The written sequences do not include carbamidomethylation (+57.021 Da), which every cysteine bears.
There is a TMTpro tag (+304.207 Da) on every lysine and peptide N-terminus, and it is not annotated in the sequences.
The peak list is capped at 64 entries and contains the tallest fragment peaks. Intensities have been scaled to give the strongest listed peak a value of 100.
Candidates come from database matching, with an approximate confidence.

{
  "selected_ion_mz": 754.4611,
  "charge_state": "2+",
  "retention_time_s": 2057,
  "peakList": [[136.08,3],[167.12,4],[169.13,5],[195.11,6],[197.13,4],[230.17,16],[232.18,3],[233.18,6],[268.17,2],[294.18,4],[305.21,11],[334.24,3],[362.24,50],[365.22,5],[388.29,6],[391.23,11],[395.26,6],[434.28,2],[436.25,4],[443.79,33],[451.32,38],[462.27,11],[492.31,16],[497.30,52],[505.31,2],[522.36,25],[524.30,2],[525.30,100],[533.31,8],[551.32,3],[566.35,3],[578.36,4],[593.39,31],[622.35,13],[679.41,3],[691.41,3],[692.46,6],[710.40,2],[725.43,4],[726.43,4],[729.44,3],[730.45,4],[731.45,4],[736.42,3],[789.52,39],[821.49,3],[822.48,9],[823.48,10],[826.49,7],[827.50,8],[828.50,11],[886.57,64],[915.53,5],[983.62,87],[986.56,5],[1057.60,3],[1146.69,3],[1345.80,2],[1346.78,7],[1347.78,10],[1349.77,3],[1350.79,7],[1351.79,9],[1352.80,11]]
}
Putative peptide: GYPPPVAAK
Est. probability: 99%
Chemical formula: C59[13C]14H116N12[15N]4O17
Monoisotopic mass: 1506.9055 Da
Matched intensity: 79%
Backbone bonds with an ion: 8 of 8
Protein: Tight junction protein 2 (TJP2, Q9UDY2)
Residues whose order the peaks leave open: none
Identified fragments:
136.08 Imm-Y
167.12 internal-PP-CO
169.13 internal-PV-CO
195.11 internal-PP
197.13 internal-PV
268.17 internal-PVA
294.18 internal-PPV
305.21 cleaved tag
334.24 a(1)+
362.24 b(1)+
365.22 internal-PPVA
391.23 internal-PPPV
395.26 y(5)++
436.25 internal-PPVAA
443.79 y(6)++
451.32 y(1)+
462.27 internal-PPPVA
492.31 y(7)++
497.30 a(2)+
522.36 y(2)+
525.30 b(2)+
533.31 internal-PPPVAA
593.39 y(3)+
622.35 b(3)+
692.46 y(4)+
789.52 y(5)+
886.57 y(6)+
915.53 b(6)+
983.62 y(7)+
986.56 b(7)+
1057.60 b(8)+
1146.69 y(8)+

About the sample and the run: The sample was taken from Homo sapiens. The sample: material: cells. Digestion was done with trypsin. Frag. method: HCD.